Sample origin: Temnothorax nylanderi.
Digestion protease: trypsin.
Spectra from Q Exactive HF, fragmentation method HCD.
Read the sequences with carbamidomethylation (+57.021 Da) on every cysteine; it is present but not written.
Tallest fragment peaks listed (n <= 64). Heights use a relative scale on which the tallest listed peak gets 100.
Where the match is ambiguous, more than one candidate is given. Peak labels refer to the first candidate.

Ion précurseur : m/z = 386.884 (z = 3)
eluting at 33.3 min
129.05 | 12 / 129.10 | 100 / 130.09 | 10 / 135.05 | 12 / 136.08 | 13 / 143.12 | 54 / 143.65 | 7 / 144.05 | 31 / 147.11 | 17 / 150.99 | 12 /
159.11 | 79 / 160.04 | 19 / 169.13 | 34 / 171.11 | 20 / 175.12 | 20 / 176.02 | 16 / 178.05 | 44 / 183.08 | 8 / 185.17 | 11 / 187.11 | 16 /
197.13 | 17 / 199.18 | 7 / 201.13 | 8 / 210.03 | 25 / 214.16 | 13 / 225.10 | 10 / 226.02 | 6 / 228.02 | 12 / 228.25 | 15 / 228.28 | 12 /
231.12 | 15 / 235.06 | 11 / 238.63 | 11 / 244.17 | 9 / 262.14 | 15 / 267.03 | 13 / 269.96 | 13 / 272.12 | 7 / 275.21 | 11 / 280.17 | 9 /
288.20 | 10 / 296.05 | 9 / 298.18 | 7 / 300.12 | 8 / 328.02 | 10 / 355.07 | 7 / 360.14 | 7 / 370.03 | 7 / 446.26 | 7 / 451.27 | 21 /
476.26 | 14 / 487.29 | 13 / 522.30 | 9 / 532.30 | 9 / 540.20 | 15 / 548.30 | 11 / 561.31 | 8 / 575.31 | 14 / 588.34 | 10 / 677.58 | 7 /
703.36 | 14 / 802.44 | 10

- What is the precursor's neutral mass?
  M = (m/z − 1.00728) × 3 = 1157.630 Da.

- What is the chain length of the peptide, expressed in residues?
  The peptide is 11 residues long.

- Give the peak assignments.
  y1 (147.11), y2 (275.21), y4 (487.29), y5 (588.34), y6 (703.36), y7 (802.44), b2 (187.11), y1-H2O (129.10), y1-NH3 (130.09), a2 (159.11)

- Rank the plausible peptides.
  #1 SVGIVDTPDKK | 99%

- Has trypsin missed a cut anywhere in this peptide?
  Missed cleavages: 1; C-terminal to K10.

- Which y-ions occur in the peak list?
  y1, y2, y4, y5, y6 and y7.

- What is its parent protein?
  Carboxylic ester hydrolase (DBV15_00977, A0A4S2JE34, Temnothorax longispinosus), residues 575 to 585.